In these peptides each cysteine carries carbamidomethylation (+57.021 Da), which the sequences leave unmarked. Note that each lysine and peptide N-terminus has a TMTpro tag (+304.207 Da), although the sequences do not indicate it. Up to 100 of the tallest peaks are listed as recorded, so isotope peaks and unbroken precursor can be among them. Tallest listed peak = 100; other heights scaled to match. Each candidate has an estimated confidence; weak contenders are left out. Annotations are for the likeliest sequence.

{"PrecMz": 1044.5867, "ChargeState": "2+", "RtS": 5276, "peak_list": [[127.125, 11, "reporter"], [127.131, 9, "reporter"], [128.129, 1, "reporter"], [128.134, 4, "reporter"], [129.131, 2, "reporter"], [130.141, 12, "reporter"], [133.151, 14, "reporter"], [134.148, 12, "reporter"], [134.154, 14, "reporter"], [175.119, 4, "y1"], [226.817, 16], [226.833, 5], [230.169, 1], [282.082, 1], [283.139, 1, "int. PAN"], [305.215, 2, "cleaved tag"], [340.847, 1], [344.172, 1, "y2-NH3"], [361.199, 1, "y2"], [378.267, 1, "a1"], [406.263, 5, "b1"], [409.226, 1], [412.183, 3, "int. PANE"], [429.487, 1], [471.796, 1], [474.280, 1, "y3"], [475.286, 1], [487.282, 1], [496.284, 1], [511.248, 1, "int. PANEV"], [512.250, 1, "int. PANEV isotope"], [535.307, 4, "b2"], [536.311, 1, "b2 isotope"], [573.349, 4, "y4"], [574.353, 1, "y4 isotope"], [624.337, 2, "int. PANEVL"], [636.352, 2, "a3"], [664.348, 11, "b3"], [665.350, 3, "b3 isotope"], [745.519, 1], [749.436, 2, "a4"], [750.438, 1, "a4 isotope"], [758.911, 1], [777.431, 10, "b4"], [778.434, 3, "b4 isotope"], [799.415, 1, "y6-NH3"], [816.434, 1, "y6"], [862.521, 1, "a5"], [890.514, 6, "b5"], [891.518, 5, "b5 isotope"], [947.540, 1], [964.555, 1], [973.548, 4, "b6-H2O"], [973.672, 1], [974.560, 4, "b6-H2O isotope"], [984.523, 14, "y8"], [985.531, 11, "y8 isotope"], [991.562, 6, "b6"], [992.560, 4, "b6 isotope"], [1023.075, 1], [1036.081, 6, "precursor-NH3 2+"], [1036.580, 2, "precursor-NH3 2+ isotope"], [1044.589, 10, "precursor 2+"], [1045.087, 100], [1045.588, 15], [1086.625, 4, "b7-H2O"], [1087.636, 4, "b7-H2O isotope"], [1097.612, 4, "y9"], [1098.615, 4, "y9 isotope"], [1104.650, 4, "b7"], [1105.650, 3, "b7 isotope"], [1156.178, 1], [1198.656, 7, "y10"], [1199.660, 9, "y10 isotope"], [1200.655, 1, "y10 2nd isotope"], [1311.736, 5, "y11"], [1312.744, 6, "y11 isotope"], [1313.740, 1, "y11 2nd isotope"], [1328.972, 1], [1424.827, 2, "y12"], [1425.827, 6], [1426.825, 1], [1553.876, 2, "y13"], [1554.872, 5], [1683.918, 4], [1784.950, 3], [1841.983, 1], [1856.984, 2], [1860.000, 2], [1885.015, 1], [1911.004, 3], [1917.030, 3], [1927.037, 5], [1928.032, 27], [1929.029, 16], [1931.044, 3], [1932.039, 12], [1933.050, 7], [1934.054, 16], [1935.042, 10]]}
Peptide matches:
1. TEELLTLPANEVLWR - very strong, 99%
PTMs: only the fixed ones | Elemental formula: C89[13C]7H155N21[15N]2O28 | Intensity explained: 50% | Bond coverage: 12 of 14 | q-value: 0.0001 | Stretches of unproven order: P8-A9, N10-E11

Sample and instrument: Digestion protease: trypsin. The data come from Orbitrap Fusion Lumos.